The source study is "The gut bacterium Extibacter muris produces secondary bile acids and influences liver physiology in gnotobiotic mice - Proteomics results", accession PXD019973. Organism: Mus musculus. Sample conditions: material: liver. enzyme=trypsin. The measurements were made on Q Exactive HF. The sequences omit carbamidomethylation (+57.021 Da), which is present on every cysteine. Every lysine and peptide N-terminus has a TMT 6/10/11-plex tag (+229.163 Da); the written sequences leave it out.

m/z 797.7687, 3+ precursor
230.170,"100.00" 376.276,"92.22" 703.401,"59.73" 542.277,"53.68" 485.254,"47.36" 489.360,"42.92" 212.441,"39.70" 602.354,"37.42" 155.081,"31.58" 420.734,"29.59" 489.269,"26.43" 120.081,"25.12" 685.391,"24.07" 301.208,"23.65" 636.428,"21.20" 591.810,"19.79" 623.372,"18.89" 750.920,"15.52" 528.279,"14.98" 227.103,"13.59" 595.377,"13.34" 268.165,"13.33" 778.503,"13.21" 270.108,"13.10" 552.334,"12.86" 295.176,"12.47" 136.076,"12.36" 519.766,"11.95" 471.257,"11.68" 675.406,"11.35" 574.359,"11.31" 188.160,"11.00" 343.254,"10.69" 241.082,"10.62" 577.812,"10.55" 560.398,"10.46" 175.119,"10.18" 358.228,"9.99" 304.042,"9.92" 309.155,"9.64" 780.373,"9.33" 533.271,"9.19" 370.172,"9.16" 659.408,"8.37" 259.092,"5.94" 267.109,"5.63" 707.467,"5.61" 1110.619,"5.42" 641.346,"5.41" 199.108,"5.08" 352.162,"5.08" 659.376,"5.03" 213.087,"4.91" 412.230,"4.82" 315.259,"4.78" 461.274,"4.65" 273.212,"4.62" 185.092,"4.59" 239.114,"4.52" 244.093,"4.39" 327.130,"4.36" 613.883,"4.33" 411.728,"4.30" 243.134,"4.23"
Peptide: GAMLTHENVVSNMAAFLK (99%)
Molecular formula: C100[13C]8H177N25[15N]2O29S2
Precursor error: -0.6 ppm
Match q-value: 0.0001
Species: Mus musculus
Stretches of unproven order: G1-A2, S11-M13
Marked peaks: 230.170 (whole tag), 376.276 (y1), 703.401 (b5), 542.277 (b8++), 485.254 (b7++), 489.360 (y2), 602.354 (b4), 420.734 (b6++), 489.269 (b3), 120.081 (immonium F), 685.391 (b5-H2O), 636.428 (y3), 591.810 (b9++), 778.503 (y5), 471.257 (b3-H2O), 675.406 (a5), 574.359 (a4), 358.228 (b2), 533.271 (b8-H2O++), 267.109 (internal-HE), 707.467 (y4), 1110.619 (y8), 641.346 (b10++), 461.274 (a3), 239.114 (internal-TH), 244.093 (internal-EN), 411.728 (b6-H2O++)